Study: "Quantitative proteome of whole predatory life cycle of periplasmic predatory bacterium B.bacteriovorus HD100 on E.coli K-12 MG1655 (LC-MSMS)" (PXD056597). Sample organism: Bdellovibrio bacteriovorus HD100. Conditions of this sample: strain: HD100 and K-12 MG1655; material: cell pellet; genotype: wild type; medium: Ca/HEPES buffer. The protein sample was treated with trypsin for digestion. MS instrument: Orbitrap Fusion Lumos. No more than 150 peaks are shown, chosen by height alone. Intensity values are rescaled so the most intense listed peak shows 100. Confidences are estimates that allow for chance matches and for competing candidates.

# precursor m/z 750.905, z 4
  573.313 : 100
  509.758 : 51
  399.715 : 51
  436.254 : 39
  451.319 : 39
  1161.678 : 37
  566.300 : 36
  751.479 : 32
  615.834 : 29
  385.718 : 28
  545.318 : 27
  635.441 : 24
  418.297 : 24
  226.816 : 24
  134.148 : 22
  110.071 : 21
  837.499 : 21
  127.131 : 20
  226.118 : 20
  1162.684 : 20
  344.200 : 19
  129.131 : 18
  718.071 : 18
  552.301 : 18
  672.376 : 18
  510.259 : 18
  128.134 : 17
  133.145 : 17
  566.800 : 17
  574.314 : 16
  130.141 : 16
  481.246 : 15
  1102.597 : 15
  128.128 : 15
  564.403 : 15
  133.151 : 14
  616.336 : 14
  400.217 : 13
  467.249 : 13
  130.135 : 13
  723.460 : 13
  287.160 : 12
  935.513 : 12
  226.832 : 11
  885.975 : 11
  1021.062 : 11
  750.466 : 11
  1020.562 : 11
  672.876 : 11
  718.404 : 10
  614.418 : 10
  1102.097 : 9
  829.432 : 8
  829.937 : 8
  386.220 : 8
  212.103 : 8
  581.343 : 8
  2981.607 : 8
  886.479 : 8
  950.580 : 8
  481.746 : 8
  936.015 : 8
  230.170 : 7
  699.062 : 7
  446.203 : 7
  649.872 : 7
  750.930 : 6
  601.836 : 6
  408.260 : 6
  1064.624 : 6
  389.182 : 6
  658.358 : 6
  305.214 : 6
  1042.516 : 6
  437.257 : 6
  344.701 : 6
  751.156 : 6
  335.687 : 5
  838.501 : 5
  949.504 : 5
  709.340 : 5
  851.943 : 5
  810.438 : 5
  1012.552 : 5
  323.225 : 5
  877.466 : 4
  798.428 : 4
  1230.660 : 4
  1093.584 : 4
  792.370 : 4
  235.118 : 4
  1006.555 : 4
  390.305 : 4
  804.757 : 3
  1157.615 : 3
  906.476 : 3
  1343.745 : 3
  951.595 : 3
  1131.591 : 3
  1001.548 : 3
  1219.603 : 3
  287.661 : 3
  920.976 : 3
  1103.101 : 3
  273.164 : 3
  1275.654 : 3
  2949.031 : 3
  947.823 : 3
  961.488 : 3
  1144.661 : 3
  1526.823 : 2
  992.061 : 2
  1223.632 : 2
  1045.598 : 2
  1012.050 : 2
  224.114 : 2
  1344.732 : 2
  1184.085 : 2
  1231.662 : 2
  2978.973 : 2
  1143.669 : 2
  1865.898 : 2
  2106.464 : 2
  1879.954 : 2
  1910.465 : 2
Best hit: (tmtpro)-MHPQYGLVIMNNHPNISDAIK(tmtpro) - 0.99
Mods: a TMTpro tag on the N-terminus and a TMTpro tag on K21
Chemical formula: C121[13C]14H216N32[15N]4O36S2
Calculated mass: 2999.5970 Da
Bond coverage: 18 of 20
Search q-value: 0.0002
Protein: HD-GYP hydrolase domain containing protein (Bd2325, Q6MKR0)
Location: 227-247
Residues whose order the peaks leave open: S17-D18
Labelled peaks: H immonium 110.071, reporter 127.131, reporter 128.128, reporter 128.134, reporter 129.131, reporter 130.135, reporter 130.141, reporter 133.145, reporter 133.151, reporter 134.148, int(PN) 212.103, int(PQ) 226.118, int(HP) 235.118, b2++ 287.160, b2++ iso1 287.661, intact tag 305.214, b3++ 335.687, int(VIM) 344.200, int(PQY) 389.182, b4++ 399.715, b4++ iso1 400.217, a1 408.260, b1 436.254, b1 iso1 437.257, int(PQYG) 446.203, y1 451.319, b5++ 481.246, b5++ iso1 481.746, b6++ 509.758, b6++ iso1 510.259, a2 545.318, y2 564.403, b7++ 566.300, b7++ iso1 566.800, b2 573.313, b2 iso1 574.314, y8++ 581.343, b8++ 615.834, b8++ iso1 616.336, y3 635.441, y9++ 649.872, int(PQYGLV) 658.358, b9++ 672.376, b9++ iso1 672.876, b4 798.428, y12++ 829.432, y12++ iso1 829.937, y5 837.499, y5 iso1 838.501, b12++ 851.943, y13-NH3++ 877.466, y13++ 885.975, y13++ iso1 886.479, y14++ 935.513, y14++ iso1 936.015, y6 950.580, b5 961.488, y15++ 992.061, y16-NH3++ 1012.050, y16-NH3++ iso1 1012.552, y16++ 1020.562, y16++ iso1 1021.062, y7 1064.624, y17-NH3++ 1093.584, y17++ 1102.097, y17++ iso1 1102.597, y17++ iso2 1103.101, b7 1131.591, y8-H2O 1143.669, y8-NH3 1144.661, y18-NH3++ 1157.615, y8 1161.678, y8 iso1 1162.684, b8 1230.660, b8 iso1 1231.662, b20++ 1275.654, b9 1343.745, y11 1526.823